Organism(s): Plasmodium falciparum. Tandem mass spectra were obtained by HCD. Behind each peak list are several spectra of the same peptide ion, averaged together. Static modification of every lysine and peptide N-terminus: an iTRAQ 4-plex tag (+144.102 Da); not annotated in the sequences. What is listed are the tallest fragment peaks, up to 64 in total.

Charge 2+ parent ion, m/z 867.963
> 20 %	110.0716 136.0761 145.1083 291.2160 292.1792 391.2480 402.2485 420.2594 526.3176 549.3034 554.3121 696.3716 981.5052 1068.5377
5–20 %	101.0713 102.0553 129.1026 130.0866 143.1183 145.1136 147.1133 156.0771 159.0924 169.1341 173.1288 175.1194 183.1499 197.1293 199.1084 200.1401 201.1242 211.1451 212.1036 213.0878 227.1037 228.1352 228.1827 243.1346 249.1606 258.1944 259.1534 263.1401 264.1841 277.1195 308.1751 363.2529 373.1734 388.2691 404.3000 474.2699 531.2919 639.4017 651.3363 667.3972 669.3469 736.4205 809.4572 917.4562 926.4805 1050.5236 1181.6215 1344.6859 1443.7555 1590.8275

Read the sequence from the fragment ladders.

Taking the precursor at m/z 867.963 with its charge of 2+, we get a neutral mass of 1733.911 Da.

In the y series, reading runs from the C-terminus and begins at water plus a proton (19.018):
y1 291.2160: +272.1982 = K(+144.10)
y2 420.2594: +129.0434 = E
y3 549.3034: +129.0440 = E
y4 696.3716: +147.0682 = F
y5 809.4572: +113.0856 = L/I
y7 981.5052: +172.0480 = possibly D + G (order not shown)
y8 1068.5377: +87.0325 = S
y9 1181.6215: +113.0838 = L/I
y10 1344.6859: +163.0644 = Y
y11 1443.7555: +99.0696 = V
The whole peptide (MH+) lies 291.16 above the last y ion, matching F with the terminal +144.10

b ladder (N-terminus first), start = proton (1.007):
b1 292.1792: +291.1719 = F with the terminal +144.10
b2 391.2480: +99.0688 = V
b3 554.3121: +163.0641 = Y
b4 667.3972: +113.0851 = L/I
b 926.4805: +259.0833 = possibly M + Q (order not shown)

Reading, N- to C-terminus: FVYLS{172.0480}LFEEK (unresolved stretches are given as masses). Leu and Ile weigh the same, so both are written L.

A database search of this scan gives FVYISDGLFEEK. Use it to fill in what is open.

- DG: calculated 172.048, observed 172.0480
Total: 1733.912 Da calculated, 1733.911 Da from the precursor.

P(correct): 0.99
Annotation:
291.2160	y1
420.2594	y2
549.3034	y3
696.3716	y4
809.4572	y5
981.5052	y7
1068.5377	y8
1181.6215	y9
1344.6859	y10
1443.7555	y11
292.1792	b1
391.2480	b2
554.3121	b3
667.3972	b4
926.4805	b7
402.2485	y2-H2O
531.2919	y3-H2O
1050.5236	y8-H2O
736.4205	b5-H2O
264.1841	a1
363.2529	a2
526.3176	a3
639.4017	a4
173.1288	internal-IS-CO
201.1242	internal-IS
263.1401	internal-VY
277.1195	internal-FE
373.1734	internal-ISDG
102.0553	immonium E
136.0761	immonium Y
145.1083	intact tag